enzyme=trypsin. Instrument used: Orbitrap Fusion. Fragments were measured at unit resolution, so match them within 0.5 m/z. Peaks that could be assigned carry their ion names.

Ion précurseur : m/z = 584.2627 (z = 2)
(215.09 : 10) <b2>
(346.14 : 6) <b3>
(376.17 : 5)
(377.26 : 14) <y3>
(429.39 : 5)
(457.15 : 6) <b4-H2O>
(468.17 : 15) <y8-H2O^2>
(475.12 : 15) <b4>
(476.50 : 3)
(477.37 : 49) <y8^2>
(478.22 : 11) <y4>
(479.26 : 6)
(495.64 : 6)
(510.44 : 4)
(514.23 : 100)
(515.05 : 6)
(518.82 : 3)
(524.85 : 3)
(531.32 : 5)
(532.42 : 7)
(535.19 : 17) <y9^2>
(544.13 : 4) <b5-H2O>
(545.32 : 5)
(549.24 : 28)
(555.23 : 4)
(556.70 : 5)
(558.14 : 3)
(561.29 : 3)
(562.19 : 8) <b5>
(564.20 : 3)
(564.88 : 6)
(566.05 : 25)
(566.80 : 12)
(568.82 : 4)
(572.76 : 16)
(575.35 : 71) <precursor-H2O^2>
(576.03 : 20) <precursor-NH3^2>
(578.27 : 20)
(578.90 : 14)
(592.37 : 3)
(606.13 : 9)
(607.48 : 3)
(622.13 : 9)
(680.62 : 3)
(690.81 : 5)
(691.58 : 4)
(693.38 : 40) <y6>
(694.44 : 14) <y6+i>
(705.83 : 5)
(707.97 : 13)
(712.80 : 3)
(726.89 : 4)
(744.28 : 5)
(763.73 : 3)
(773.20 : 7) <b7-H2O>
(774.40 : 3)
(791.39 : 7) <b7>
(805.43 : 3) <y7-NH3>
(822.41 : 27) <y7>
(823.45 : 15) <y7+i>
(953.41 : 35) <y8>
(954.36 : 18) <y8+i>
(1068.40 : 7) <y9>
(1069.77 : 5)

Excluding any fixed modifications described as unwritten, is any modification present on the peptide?
No, none.

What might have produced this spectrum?
VDMESQTTEK
Posterior probability: 0.99

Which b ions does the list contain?
b2, b3, b4, b5 and b7.